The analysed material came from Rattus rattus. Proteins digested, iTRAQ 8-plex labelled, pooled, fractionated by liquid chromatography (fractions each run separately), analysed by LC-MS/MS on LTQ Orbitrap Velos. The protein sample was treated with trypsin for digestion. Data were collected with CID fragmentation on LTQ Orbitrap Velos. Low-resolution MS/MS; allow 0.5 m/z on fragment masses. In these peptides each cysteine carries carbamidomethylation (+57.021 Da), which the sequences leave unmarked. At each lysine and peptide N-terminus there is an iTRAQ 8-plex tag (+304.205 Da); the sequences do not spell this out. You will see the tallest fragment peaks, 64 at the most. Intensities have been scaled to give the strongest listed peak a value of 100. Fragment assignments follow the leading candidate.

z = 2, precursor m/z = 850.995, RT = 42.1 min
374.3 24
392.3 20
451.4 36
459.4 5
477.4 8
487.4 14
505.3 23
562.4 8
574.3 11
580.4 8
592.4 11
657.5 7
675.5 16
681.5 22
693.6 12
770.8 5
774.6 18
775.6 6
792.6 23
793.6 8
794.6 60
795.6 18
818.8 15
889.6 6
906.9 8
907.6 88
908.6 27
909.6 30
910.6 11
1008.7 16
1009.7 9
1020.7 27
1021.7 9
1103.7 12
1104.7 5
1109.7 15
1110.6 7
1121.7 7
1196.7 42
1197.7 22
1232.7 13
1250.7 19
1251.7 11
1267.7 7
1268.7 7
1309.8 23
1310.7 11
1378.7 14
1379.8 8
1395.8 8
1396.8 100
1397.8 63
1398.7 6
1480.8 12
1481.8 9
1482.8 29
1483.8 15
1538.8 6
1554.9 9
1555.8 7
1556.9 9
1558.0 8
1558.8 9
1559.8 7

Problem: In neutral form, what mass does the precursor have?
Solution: 1699.975 Da, found by subtracting 1.00728 from the m/z and multiplying the difference by 2.

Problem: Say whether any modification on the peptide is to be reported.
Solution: Negative.

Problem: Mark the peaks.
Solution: y1 +K 451.4, y2 +E 580.4, y3 +T 681.5, y4 +L 794.6, y5 +D 909.6, y6 +V 1008.7, y7 +T 1109.7, y8 +S 1196.7, y9 +I 1309.8, b1 +S 392.3, b2 +I 505.3, b3 +S 592.4, b4 +T 693.6, b5 +V 792.6, b6 +D 907.6, b7 +L 1020.7, b8 +T 1121.7, b9 +E 1250.7, y2-H2O 562.4, b2-H2O 487.4, b3-H2O 574.3, b4-H2O 675.5, b5-H2O 774.6, b6-H2O 889.6, b8-H2O 1103.7, b9-H2O 1232.7, a2 477.4, b5-H2O iso1 775.6, b5 iso1 793.6, y4 iso1 795.6, b6 iso1 908.6, y5 iso1 910.6, y6 iso1 1009.7, b7 iso1 1021.7, y7 iso1 1110.6, y8 iso1 1197.7, b9 iso1 1251.7, y9 iso1 1310.7

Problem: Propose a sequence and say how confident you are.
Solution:
1) SISTVDLTEK: very high, 99%

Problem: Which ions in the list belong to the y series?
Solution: y1, y2, y3, y4, y5, y6, y7, y8 and y9.

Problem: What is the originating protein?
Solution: BAR/IMD domain-containing adapter protein 2-like 1 (Baiap2l1, Q3KR97, Rattus norvegicus), residues 421 to 430.